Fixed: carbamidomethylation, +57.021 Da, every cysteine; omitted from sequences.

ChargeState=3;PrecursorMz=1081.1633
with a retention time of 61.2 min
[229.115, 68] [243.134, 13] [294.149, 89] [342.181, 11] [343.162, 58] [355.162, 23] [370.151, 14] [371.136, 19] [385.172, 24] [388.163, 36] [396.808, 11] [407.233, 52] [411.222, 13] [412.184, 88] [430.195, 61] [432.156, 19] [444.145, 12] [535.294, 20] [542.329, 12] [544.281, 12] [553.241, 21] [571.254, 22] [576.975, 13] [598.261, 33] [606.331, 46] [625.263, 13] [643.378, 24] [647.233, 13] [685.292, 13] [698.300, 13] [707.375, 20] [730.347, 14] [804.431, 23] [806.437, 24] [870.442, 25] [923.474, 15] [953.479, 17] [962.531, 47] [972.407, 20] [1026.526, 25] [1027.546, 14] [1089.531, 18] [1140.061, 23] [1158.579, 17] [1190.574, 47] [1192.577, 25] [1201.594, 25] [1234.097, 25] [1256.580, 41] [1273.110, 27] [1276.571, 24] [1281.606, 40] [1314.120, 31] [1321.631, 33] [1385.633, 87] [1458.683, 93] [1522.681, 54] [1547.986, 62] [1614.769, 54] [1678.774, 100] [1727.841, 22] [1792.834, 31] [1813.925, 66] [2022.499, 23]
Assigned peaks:
- 294.149: y2 +M[Oxidation]K
- 407.233: y3 +I
- 535.294: y4 +Q
- 606.331: y5 +A
- 707.375: y6 +T
- 870.442: y7 +Y
- 1026.526: y9 +GV
- 1256.580: y11 +DS[Formyl]
- 1385.633: y12 +E
- 1522.681: y13 +H
- 1678.774: y15 +GV
- 229.115: b2 +DI
- 343.162: b3 +N
- 430.195: b4 +S
- 542.329: y5-CH4SO
- 643.378: y6-CH4SO
- 806.437: y7-CH4SO
- 962.531: y9-CH4SO
- 1321.631: y12-CH4SO
- 1458.683: y13-CH4SO
- 1614.769: y15-CH4SO
- 412.184: b4-H2O
- 598.261: b5-H2O
- 370.151: internal-NSW-H2O
- 388.163: internal-NSW
Interpretation: DINSWCSTTGNTLIGVHEDS[Formyl]GVYTAQIM[Oxidation]K
Estimated confidence: fairly confident, 85%
Modifications: formylation on S20 and oxidation on M28
Precursor error: -0.7 ppm
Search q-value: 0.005
Protein match: Pyridine nucleotide-disulfide oxidoreductase (FUT82_17000, A0A0B7GSM5)
Location: 612-640
Precursor neutral mass: 3240.468 Da
Order not shown by the fragments: D1-I2, W5-I14, G15-V16, D19-S20, G21-V22, M28-K29

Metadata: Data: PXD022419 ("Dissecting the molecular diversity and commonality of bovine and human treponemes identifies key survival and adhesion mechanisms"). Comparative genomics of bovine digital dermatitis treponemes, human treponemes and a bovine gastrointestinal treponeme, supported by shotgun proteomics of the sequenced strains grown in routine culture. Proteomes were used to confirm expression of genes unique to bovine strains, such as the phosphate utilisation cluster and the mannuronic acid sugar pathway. The proteins were cleaved with trypsin. Which instrument? Q Exactive.